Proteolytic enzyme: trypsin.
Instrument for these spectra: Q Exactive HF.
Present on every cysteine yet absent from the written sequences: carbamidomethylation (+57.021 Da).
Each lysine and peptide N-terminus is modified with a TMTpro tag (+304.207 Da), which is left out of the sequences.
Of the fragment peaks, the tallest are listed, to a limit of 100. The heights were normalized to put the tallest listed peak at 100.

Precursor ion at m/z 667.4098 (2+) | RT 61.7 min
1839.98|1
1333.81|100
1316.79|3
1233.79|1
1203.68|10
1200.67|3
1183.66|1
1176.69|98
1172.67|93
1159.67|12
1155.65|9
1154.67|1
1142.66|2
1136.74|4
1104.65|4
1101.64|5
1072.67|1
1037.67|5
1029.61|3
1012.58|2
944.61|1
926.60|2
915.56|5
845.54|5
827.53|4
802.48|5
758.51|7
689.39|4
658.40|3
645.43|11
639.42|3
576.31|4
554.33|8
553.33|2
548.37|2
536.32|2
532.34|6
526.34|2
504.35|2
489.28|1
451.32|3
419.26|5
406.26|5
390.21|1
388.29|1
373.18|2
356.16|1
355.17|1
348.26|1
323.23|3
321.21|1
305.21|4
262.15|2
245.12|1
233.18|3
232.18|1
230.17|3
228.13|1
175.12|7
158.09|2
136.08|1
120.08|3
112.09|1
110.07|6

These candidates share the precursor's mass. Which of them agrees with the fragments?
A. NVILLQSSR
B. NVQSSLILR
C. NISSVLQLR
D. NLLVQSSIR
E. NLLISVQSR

Chosen: E (NLLISVQSR).

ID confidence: very strong, 99%
Peak annotations: 112.09 = R-NH3 immonium, 158.09 = y_1-NH3, 175.12 = y_1, 245.12 = y_2-NH3, 262.15 = y_2, 305.21 = whole tag, 373.18 = y_3-NH3, 390.21 = y_3, 419.26 = b_1, 489.28 = y_4, 504.35 = a_2, 532.34 = b_2, 576.31 = y_5, 645.43 = b_3, 658.40 = p-H2O++, 689.39 = y_6, 758.51 = b_4, 802.48 = y_7, 827.53 = b_5-H2O, 845.54 = b_5, 915.56 = y_8, 926.60 = b_6-H2O, 944.61 = b_6, 1072.67 = b_7, 1333.81 = p